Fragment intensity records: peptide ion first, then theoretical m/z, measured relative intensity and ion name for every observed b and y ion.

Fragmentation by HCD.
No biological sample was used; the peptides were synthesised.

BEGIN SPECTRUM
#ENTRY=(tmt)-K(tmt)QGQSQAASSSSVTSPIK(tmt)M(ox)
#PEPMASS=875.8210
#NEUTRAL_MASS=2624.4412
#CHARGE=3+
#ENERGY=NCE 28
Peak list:
166.053 <8> (y1),
367.228 <16> (y4^2),
410.744 <5> (y5^2),
450.787 <8> (b4^2),
461.267 <5> (y6^2),
494.303 <5> (b5^2),
523.311 <14> (y2),
558.332 <35> (b6^2),
587.428 <24> (b1),
593.851 <46> (b7^2),
629.369 <70> (b8^2),
672.885 <59> (b9^2),
716.401 <38> (b10^2),
733.448 <68> (y4),
759.917 <59> (b11^2),
803.433 <68> (b12^2),
820.480 <51> (y5),
852.968 <100> (b13^2),
903.492 <70> (b14^2),
921.528 <62> (y6),
947.008 <57> (b15^2),
1020.596 <14> (y7),
1052.076 <5> (b17^2),
1107.628 <14> (y8),
1194.660 <14> (y9),
1257.732 <5> (b8),
1281.692 <8> (y10),
1368.724 <8> (y11)
END SPECTRUM

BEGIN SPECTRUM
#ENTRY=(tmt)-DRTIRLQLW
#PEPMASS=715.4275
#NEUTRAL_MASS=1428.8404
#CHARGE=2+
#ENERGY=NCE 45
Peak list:
205.097 <74> (y1),
318.181 <18> (y2),
345.197 <100> (b1),
358.219 <4> (b4^2),
414.758 <5> (y6^2),
436.269 <34> (b5^2),
492.811 <48> (b6^2),
501.298 <19> (b2),
543.333 <35> (y8^2),
556.841 <18> (b7^2),
602.346 <7> (b3),
613.383 <13> (b8^2),
715.425 <58> (y5),
828.509 <14> (y6),
929.557 <14> (y7),
984.615 <7> (b6),
1085.658 <6> (y8)
END SPECTRUM

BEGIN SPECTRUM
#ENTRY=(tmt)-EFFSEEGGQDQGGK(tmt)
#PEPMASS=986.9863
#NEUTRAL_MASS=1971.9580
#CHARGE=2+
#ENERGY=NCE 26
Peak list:
359.213 <40> (b1),
376.276 <20> (y1),
433.297 <13> (y2),
490.319 <27> (y3),
506.281 <27> (b2),
618.377 <100> (y4),
653.350 <33> (b3),
733.404 <20> (y5),
740.382 <20> (b4),
807.883 <7> (y13^2),
869.424 <33> (b5),
918.484 <13> (y7),
975.506 <53> (y8),
998.467 <47> (b6),
1055.488 <13> (b7),
1104.548 <27> (y9),
1233.591 <13> (y10),
1240.568 <13> (b9),
1320.623 <33> (y11),
1355.595 <73> (b10),
1467.691 <20> (y12),
1483.654 <13> (b11),
1540.675 <7> (b12),
1614.760 <20> (y13)
END SPECTRUM

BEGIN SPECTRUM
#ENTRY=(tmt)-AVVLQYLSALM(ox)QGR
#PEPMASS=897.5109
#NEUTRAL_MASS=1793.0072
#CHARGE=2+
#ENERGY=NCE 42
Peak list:
175.119 <16> (y1),
232.140 <7> (y2),
301.207 <100> (b1),
360.199 <13> (y3),
400.276 <97> (b2),
499.344 <64> (b3),
612.428 <29> (b4),
740.487 <32> (b5),
903.550 <12> (b6),
1016.634 <4> (b7),
1103.666 <3> (b8),
1174.703 <1> (b9)
END SPECTRUM